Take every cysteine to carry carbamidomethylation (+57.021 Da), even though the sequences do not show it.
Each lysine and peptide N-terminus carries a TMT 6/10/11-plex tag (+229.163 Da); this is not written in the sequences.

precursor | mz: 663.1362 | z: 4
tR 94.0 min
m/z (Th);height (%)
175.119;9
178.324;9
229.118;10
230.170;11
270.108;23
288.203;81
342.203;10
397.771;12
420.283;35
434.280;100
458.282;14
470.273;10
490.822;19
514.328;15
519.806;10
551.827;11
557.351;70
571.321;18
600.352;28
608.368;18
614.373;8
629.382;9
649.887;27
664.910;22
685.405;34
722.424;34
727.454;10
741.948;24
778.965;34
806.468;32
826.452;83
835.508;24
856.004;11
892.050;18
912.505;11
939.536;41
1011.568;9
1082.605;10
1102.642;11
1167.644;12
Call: DIVPGDIVEIAVGDKVPADIR
Probability: 0.99
Calculated monoisotopic mass: 2648.5155 Da
Matched intensity: 58%
Bond coverage: 13 of 20
Protein: Sarcoplasmic/endoplasmic reticulum calcium ATPase 2 (ATP2A2, P16615)
Residues: 144-164
Observed mass: 2648.516 Da
Order taken from the database: D1-I2, P4-D6, G13-D14, K15-V16, P17-D19
Ions assigned: y1 = 175.12; y2 = 288.20; y5 = 571.32; y7^2 = 514.33; y9^2 = 600.35; y10^2 = 649.89; y11^2 = 685.41; y12^2 = 741.95; y13^2 = 806.47; y14^2 = 856.00; b2 = 458.28; b3 = 557.35; b6 = 826.45; b7 = 939.54; b9 = 1167.64; int(DI) = 229.12; int(PGD) = 270.11; int(IVE) = 342.20; int(VGDK) = 629.38; intact tag = 230.17

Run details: Sample: Homo sapiens. Sample conditions: material: cultured cells. Enzyme: trypsin. Acquisition: HCD on Orbitrap Fusion Lumos.